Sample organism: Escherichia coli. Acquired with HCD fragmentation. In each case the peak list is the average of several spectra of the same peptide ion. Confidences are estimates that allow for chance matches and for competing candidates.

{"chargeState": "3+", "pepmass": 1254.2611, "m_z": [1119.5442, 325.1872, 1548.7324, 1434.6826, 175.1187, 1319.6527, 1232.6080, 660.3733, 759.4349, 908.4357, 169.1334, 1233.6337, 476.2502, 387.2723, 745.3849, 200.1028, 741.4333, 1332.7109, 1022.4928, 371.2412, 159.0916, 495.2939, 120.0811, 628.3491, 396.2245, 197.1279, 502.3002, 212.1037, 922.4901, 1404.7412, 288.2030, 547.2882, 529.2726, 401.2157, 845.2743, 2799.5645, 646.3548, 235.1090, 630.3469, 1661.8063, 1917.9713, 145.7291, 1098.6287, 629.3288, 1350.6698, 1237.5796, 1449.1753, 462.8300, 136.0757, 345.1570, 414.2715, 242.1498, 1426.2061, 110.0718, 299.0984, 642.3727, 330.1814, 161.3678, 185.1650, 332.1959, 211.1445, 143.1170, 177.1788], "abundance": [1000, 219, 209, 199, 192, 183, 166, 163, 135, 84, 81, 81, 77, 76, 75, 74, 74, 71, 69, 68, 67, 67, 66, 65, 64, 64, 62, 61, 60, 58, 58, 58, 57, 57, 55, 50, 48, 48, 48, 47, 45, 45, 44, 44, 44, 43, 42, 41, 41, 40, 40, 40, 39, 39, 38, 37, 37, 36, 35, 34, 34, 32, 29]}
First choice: AGISFLAVYDGSC[Carbamidomethyl]FDPVQ[Deamidated]AVIN[Deamidated]N[Deamidated]SLPNYNEDVLR, 90%
Mods: carbamidomethylation on C13, deamidation on Q18, deamidation on N22 and deamidation on N23
Elemental formula: C167H250N40O57S
Calculated mass: 3759.7614 Da
Bonds covered: 16 of 33
From protein: Asparagine--tRNA ligase (asnS, P0A8M0)
Location: 34-67
Species: Escherichia coli
Order taken from the database: A1-I3, S4-F5, L6-A7, D10-N22, N29-E30
Fragment assignments: immonium F (120.0811), immonium Y (136.0757), int(PV-CO) (169.1334), y1 (175.1187), int(PV) (197.1279), int(LP) (211.1445), int(PN) (212.1037), int(SF) (235.1090), b3 (242.1498), y2 (288.2030), int(LPN) (325.1872), int(FLA) (332.1959), y3 (387.2723), b5 (476.2502), y4 (502.3002), b7-H2O (642.3727), b7 (660.3733), b8-H2O (741.4333), y6 (745.3849), b8 (759.4349), y7 (908.4357), b9 (922.4901), y8 (1022.4928), y9 (1119.5442), y10 (1232.6080), y11 (1319.6527), y12 (1434.6826)